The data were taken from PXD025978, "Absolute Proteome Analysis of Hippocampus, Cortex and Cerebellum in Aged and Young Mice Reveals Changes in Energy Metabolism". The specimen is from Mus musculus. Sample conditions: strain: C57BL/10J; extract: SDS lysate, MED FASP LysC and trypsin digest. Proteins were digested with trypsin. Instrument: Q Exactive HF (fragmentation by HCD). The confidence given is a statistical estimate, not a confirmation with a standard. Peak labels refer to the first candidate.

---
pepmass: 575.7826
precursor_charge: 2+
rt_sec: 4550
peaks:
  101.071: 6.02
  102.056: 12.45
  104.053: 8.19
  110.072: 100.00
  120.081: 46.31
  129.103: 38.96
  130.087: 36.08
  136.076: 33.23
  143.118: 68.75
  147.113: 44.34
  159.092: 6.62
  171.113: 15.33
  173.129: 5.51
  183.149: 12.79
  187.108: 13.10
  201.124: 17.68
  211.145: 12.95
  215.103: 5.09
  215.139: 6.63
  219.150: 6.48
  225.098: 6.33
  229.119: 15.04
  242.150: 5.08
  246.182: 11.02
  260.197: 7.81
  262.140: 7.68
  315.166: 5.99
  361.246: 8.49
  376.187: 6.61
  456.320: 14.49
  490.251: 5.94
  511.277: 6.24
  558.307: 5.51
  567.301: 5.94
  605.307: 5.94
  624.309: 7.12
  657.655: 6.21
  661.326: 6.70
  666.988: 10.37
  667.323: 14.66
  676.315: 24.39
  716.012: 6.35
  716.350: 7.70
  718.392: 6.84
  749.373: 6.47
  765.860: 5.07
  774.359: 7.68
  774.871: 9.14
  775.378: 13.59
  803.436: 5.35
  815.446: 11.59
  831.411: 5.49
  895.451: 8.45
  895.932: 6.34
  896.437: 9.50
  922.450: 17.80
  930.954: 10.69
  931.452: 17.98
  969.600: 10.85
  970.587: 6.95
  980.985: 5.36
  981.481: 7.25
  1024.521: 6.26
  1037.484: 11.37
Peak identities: 102.056: immonium E | 120.081: immonium F | 129.103: y(1)-H2O+ | 130.087: y(1)-NH3+ | 147.113: y(1)+ | 201.124: a(2)+ | 229.119: b(2)+ | 262.140: y(2)+ | 376.187: b(3)+ | 490.251: y(4)+ | 661.326: b(6)+ | 676.315: y(6)+ | 775.378: y(7)+ | 922.450: y(8)+ | 1037.484: y(9)+
Assignment: IDFVGELN[Deamidated]DK 0.90
Elemental formula: C51H79N11O19; Theoretical neutral mass: 1149.5554 Da; Precursor error: -4.1 ppm; Intensity explained: 34%; Bond coverage: 7 of 9; Protein match: Puromycin-sensitive aminopeptidase (Npepps, Q11011); Protein positions: 147-156; Order not fixed by the main ion series: G5-E6, L7-N8